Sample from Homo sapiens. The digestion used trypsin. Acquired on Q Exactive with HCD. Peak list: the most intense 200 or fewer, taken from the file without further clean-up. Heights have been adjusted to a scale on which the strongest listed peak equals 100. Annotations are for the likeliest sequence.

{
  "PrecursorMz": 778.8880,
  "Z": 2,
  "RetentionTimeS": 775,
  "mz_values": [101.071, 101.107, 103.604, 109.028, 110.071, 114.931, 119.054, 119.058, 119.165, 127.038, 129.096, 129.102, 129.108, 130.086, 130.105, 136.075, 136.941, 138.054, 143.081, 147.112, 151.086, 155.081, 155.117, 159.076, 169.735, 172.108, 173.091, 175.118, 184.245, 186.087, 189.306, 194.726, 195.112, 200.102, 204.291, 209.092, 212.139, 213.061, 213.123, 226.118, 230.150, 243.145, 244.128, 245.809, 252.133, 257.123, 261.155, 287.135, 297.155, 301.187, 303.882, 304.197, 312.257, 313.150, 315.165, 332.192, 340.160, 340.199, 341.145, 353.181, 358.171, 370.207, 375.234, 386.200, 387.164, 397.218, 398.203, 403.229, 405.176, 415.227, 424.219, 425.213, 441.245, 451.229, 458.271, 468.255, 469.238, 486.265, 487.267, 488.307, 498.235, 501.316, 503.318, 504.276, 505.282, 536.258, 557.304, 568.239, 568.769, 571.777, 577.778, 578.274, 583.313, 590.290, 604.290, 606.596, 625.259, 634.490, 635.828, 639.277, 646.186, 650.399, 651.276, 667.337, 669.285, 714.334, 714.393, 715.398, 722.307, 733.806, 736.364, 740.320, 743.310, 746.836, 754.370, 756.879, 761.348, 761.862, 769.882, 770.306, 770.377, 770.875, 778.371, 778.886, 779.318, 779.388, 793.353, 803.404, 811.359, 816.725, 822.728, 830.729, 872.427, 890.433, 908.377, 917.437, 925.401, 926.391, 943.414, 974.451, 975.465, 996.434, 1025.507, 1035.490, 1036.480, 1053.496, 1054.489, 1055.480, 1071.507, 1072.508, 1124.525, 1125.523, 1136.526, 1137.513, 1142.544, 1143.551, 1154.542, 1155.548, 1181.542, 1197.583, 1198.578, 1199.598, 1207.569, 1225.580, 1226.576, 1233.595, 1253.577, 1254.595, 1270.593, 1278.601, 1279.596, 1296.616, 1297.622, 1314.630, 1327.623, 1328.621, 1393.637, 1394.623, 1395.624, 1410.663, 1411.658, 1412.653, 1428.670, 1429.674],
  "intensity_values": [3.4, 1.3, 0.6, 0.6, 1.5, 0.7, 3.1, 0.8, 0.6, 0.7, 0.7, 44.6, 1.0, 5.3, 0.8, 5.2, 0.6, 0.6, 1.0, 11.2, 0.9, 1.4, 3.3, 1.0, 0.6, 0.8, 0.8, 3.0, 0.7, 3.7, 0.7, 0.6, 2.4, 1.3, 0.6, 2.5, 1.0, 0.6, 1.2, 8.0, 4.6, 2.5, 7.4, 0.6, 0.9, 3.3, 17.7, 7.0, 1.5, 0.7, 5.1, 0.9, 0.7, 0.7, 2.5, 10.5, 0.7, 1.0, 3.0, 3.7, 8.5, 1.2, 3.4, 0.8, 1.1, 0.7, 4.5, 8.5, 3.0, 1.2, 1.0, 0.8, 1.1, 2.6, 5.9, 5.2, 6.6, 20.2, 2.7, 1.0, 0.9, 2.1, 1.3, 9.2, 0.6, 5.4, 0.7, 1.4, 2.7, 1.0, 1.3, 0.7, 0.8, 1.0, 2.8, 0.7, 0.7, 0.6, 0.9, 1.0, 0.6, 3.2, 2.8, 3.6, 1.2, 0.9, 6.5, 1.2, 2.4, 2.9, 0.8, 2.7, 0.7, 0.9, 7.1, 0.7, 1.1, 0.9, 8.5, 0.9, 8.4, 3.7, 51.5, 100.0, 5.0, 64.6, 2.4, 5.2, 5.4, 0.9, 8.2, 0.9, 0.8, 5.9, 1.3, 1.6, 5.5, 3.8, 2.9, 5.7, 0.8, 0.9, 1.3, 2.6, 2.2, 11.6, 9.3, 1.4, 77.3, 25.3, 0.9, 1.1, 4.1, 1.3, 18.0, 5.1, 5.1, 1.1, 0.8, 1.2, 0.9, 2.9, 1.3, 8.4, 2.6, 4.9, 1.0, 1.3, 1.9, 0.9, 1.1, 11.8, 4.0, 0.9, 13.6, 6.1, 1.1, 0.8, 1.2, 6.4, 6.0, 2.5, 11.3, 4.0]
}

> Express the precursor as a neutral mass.
The expression (m/z − 1.00728) × 2 evaluates to 1555.761 Da.

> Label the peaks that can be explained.
147.112 -> y1, 261.155 -> y2, 332.192 -> y3, 403.229 -> y4, 504.276 -> y5, 667.337 -> y6, 754.370 -> y7, 917.437 -> y8, 974.451 -> y9, 1071.507 -> y10, 536.258 -> y10^2, 1142.544 -> y11, 571.777 -> y11^2, 1270.593 -> y12, 1327.623 -> y13, 1428.670 -> y14, 230.150 -> b2, 415.227 -> b4, 486.265 -> b5, 583.313 -> b6, 803.404 -> b8, 890.433 -> b9, 1053.496 -> b10, 1154.542 -> b11, 577.778 -> b11^2, 1225.580 -> b12, 1296.616 -> b13, 1410.663 -> b14, 129.102 -> y1-18, 130.086 -> y1-17, 243.145 -> y2-18, 244.128 -> y2-17, 315.165 -> y3-17, 386.200 -> y4-17, 736.364 -> y7-18, 1124.525 -> y11-18, 1125.523 -> y11-17, 1253.577 -> y12-17, 212.139 -> b2-18, 213.123 -> b2-17, 397.218 -> b4-18, 398.203 -> b4-17, 468.255 -> b5-18, 469.238 -> b5-17, 872.427 -> b9-18, 1035.490 -> b10-18, 1136.526 -> b11-18, 1137.513 -> b11-17, 568.769 -> b11-18^2, 1207.569 -> b12-18, 604.290 -> b12-18^2, 1278.601 -> b13-18, 1279.596 -> b13-17, 1393.637 -> b14-17, 101.107 -> a1, 458.271 -> a5, 1025.507 -> a10, 1197.583 -> a12, 769.882 -> precursor-18^2, 778.886 -> precursor^2, 143.081 -> internal AA, 155.081 -> internal PG, 159.076 -> internal TG, 172.108 -> internal QA-28, 173.091 -> internal TA, 186.087 -> internal GQ, 200.102 -> internal QA, 226.118 -> internal APG, 257.123 -> internal GQA, 287.135 -> internal TGQ, 297.155 -> internal QAP, 358.171 -> internal TGQA, 405.176 -> internal PGYS, 568.239 -> internal PGYSY, 669.285 -> internal PGYSYT, 101.071 -> immonium Q, 136.075 -> immonium Y, 130.105 -> y1-18 isotope, 487.267 -> b5 isotope, 505.282 -> y5 isotope, 578.274 -> b11^2 isotope, 770.377 -> precursor-18^2 isotope, 770.875 -> precursor-18^2 2nd isotope, 779.388 -> precursor^2 isotope, 1072.508 -> y10 isotope, 1143.551 -> y11 isotope, 1155.548 -> b11 isotope, 1198.578 -> a12 isotope, 1226.576 -> b12 isotope, 1297.622 -> b13 isotope, 1328.621 -> y13 isotope, 1411.658 -> b14 isotope, 1412.653 -> b14 2nd isotope, 1429.674 -> y14 isotope

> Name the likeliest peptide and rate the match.
1. KTGQAPGYSYTAANK	99%

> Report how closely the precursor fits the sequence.
The calculated m/z comes out at 778.8888, for an error of -1.0 ppm.

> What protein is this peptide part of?
Cytochrome c (CYCS, P99999), residues 40 to 54.

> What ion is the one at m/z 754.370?
Ion: y7. m/z: 754.370. Corresponds to the last 7 residues (SYTAANK), charge 1+.